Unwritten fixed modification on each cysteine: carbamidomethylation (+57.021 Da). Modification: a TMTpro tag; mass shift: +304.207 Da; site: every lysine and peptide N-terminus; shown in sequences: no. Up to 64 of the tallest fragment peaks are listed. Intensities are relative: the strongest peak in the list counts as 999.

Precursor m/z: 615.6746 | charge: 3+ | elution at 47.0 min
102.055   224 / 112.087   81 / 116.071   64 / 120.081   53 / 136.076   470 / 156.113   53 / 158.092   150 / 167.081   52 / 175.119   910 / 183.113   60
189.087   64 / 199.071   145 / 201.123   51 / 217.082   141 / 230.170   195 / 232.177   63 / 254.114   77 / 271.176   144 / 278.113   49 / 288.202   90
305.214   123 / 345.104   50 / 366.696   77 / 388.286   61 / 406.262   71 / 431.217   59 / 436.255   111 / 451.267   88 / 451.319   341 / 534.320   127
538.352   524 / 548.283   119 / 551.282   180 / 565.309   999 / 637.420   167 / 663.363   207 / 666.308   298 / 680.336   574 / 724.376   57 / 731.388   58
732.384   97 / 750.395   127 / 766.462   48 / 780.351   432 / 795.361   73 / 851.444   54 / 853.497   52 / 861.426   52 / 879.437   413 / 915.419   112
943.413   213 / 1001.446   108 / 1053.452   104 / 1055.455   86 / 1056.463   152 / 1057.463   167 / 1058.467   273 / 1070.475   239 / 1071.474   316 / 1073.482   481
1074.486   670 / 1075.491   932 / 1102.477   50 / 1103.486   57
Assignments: imm. E (102.055), intact tag (305.214), b1 (406.262), y1 (451.319), b2 (534.320), y2 (538.352), y3 (637.420), b3 (663.363), b4-H2O (732.384), b4 (750.395), y4 (766.462), a5 (851.444), y5 (853.497), b5-H2O (861.426), b5 (879.437)
Candidate: TQESELSEVSK - almost certain
Modifications: only the fixed ones | Elemental formula: C66[13C]14H135N15[15N]4O29 | Calculated mass: 1844.0024 Da | Mass error: -0.2 ppm | Intensity explained: 21% | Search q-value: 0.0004 | Neutral mass: 1844.002 Da | Residues the ladder does not order: none
Looks chimeric with: MDDNYLR [z=2] - y1 (175.119), y2 (288.202), y3 (451.267), b2 (551.282), y4 (565.309), b3 (666.308), y5 (680.336), b4 (780.351), y6 (795.361), b5 (943.413)

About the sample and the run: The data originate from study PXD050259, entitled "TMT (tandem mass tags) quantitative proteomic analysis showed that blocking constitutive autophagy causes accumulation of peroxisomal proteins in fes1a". The sample was prepared from Arabidopsis thaliana. Sample conditions: material: seedlings; medium: MS solid medium. Protease for the digest: trypsin. MS2 spectra: HCD, acquired on Q Exactive HF.